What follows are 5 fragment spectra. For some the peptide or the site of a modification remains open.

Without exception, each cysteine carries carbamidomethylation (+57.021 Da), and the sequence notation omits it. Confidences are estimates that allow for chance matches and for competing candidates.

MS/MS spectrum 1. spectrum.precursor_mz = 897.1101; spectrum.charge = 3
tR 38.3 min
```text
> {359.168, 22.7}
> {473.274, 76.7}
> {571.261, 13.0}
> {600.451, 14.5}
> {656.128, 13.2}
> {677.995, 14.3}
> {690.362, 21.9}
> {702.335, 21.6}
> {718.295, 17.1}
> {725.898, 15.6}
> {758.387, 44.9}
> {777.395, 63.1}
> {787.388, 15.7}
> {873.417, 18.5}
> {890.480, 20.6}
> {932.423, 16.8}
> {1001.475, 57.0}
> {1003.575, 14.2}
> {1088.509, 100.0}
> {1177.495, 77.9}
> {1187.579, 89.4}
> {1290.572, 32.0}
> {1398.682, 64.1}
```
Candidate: NMITGAAQM[Oxidation]DGAILVVSGADGPMPQTK (prob. 0.80) or NM[Oxidation]ITGAAQMDGAILVVSGADGPMPQTK (prob. 0.10)
Fragment ions for the first candidate: y4 = 473.274 | b6-17 = 571.261 | y7 = 758.387 | b8 = 787.388 | y8 = 873.417 | y10 = 1001.475 | y11 = 1088.509 | b12 = 1177.495 | y12 = 1187.579 | b13 = 1290.572

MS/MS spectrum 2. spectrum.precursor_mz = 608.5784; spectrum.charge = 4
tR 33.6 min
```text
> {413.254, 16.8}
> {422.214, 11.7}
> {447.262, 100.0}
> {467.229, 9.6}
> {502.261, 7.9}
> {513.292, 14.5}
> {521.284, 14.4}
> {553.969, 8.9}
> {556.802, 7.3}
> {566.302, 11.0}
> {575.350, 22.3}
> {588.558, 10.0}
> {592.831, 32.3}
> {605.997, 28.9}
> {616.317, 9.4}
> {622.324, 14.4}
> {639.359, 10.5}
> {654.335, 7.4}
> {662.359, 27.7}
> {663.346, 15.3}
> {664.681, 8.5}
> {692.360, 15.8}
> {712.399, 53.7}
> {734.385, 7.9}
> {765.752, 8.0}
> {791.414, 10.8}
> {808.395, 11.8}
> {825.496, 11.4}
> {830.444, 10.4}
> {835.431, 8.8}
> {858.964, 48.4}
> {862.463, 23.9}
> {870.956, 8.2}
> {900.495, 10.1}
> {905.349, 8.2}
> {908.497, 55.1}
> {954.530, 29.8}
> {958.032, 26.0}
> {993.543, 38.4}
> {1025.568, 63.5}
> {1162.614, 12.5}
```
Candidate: M[Oxidation]ANLAVVGGHAVNGVAEIHSEIVK (prob. 0.90)
Mass error: +6.4 ppm; Bond coverage: 11 of 23; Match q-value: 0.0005
Fragment ions: y7^2 = 413.254 | internal-HAVN = 422.214 | internal-EIHS = 467.229 | y9^2 = 513.292 | y16^3 = 553.969 | y5 = 575.350 | y18^3 = 605.997 | b6 = 616.317 | y12-18^2 = 639.359 | b14^2 = 654.335 | y6 = 712.399 | y7 = 825.496 | y16^2 = 830.444 | y17^2 = 858.964 | y18^2 = 908.497 | y8 = 954.530 | y19^2 = 958.032 | y20^2 = 993.543 | y9 = 1025.568

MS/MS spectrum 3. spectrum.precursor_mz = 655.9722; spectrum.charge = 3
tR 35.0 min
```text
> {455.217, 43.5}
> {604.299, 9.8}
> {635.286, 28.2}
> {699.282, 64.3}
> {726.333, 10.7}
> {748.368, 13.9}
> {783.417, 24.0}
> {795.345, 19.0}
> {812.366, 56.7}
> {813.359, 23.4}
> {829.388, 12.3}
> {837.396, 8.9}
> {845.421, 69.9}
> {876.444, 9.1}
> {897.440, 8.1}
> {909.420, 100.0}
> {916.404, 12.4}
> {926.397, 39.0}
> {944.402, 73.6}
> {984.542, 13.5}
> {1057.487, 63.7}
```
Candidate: DLSLCHSMIPLGSCTM[Oxidation]K (prob. 0.90)
Mass error: +6.1 ppm; Bond coverage: 6 of 16; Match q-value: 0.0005
Fragment ions: y8^2 = 455.217 | y6-64 = 635.286 | y6 = 699.282 | b6 = 726.333 | y7-64 = 748.368 | b7-18 = 795.345 | y7 = 812.366 | b7 = 813.359 | y8-64 = 845.421 | y8 = 909.420 | a8 = 916.404 | b8-18 = 926.397 | b8 = 944.402 | b9 = 1057.487

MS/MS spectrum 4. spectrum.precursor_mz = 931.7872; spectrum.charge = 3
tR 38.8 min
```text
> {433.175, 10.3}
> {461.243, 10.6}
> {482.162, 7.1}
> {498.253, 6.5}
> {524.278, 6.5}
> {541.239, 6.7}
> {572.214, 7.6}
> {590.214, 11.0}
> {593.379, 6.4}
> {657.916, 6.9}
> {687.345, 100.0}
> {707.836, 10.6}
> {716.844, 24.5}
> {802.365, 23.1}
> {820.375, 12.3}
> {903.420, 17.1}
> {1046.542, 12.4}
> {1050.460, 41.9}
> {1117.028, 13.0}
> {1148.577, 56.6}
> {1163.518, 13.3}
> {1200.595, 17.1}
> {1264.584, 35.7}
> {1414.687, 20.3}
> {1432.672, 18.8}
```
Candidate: EEGYEVILINSNPATIM[Oxidation]TDPETANR (prob. 0.90)
Mass error: +8.0 ppm; Bond coverage: 10 of 24; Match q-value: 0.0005
Fragment ions: y4 = 461.243 | b5-18 = 590.214 | y6 = 687.345 | y13-18^2 = 707.836 | y13^2 = 716.844 | y7 = 802.365 | b7 = 820.375 | y8 = 903.420 | b9 = 1046.542 | y9 = 1050.460 | y10 = 1163.518 | y11-64 = 1200.595 | y11 = 1264.584 | y13-18 = 1414.687 | y13 = 1432.672

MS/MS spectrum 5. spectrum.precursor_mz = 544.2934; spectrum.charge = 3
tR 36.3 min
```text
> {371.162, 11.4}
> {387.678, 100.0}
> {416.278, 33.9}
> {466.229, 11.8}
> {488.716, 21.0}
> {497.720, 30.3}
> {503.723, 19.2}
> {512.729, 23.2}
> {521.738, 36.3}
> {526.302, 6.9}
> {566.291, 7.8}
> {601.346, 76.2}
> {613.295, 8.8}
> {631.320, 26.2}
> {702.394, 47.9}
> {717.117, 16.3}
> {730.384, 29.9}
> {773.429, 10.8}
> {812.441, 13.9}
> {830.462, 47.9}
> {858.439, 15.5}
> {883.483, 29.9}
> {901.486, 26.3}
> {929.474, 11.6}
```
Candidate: DPGTIFVAGATGQAGIR (prob. 0.90)
Mass error: +6.7 ppm; Bond coverage: 7 of 16; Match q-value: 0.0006
Fragment ions: b4 = 371.162 | b5-18 = 466.229 | y6 = 601.346 | b6-18 = 613.295 | b6 = 631.320 | y7 = 702.394 | b7 = 730.384 | y8 = 773.429 | y9-18 = 812.441 | y9 = 830.462 | b9 = 858.439 | y10-18 = 883.483 | y10 = 901.486 | b10 = 929.474

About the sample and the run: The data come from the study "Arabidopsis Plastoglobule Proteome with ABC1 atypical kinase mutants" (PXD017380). The origin of the sample is Arabidopsis thaliana. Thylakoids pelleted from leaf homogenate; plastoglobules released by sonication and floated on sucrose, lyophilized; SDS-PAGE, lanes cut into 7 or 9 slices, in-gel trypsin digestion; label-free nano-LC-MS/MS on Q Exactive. Digest: trypsin. Run on Q Exactive.